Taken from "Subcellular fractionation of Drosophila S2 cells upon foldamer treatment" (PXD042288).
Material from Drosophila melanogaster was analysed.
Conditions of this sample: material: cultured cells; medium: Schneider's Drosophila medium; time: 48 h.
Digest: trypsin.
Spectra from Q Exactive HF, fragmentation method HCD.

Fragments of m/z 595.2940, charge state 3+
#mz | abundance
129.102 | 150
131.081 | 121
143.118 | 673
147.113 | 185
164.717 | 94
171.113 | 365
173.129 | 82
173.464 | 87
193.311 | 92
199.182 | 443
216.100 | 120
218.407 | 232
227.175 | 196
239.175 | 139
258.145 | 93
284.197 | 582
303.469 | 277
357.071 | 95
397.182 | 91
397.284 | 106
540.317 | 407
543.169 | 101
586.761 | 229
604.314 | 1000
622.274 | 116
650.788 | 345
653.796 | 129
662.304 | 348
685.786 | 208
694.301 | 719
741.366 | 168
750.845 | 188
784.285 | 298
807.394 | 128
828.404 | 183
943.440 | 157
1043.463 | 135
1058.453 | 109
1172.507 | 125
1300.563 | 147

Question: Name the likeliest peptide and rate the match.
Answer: GIIISGANDDSHPNM(+15.99)VK (99%)

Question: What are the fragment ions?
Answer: 129.10 -> y1-H2O, 143.12 -> a2, 147.11 -> y1, 171.11 -> b2, 199.18 -> internal II-CO, 216.10 -> internal SGA, 227.18 -> internal II, 258.15 -> internal ISG, 284.20 -> b3, 397.28 -> b4, 540.32 -> y5-CH4SO, 586.76 -> y10 2+, 604.31 -> y5, 622.27 -> y11 2+, 650.79 -> y12 2+, 662.30 -> y13-CH4SO 2+, 685.79 -> y13-NH3 2+, 694.30 -> y13 2+, 741.37 -> y6, 750.85 -> y14 2+, 807.39 -> y15 2+, 828.40 -> y7, 943.44 -> y8, 1058.45 -> y9, 1172.51 -> y10, 1300.56 -> y12

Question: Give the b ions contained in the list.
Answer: b2, b3 and b4.

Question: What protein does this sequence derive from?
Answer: PITH domain-containing protein CG6153 (CG6153, Q9VK68), residues 90 to 106.

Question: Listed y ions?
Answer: y1, y5, y6, y7, y8, y9, y10, y11, y12, y13, y14 and y15.

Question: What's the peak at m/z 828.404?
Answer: The peak at m/z 828.404 belongs to y7, i.e. the last 7 residues (SHPNMVK), charge 1+.